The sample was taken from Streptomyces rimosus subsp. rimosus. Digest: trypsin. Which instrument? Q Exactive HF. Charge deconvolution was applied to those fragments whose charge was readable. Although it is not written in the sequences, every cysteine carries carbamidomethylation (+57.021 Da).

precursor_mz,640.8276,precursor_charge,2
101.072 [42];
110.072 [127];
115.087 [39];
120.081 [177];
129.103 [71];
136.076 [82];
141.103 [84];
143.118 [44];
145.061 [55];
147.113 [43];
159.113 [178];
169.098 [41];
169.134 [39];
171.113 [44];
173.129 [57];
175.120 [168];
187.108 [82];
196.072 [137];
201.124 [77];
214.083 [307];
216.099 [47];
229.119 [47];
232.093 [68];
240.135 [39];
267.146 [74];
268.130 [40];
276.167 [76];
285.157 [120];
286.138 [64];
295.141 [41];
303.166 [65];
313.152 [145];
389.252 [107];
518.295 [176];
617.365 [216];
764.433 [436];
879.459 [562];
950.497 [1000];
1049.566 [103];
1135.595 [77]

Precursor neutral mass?
It is 1279.641 Da, since (m/z − 1.00728) × 2 gives that value.

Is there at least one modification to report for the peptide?
The answer is no.

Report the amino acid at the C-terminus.
Arginine, written R.

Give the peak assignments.
F immonium 120.081
int. VA-CO 143.118
b2 145.061
int. SV-CO 159.113
int. SV-H2O 169.098
int. VA 171.113
y1 175.120
int. SV 187.108
int. VE-CO 201.124
b3-H2O 214.083
int. VE 229.119
b3 232.093
y2 276.167
int. VAD 286.138
b4-H2O 313.152
y3 389.252
y4 518.295
y5 617.365
y6 764.433
y7 879.459
y8 950.497
y9 1049.566

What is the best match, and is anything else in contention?
GSSVADFVEITR 99%

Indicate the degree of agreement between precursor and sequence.
The m/z calculates to 640.8277, so the error is -0.1 ppm.

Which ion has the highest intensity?
m/z 950.497, ion y8, the last 8 residues (ADFVEITR), charge 1+.

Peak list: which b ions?
b2 and b3.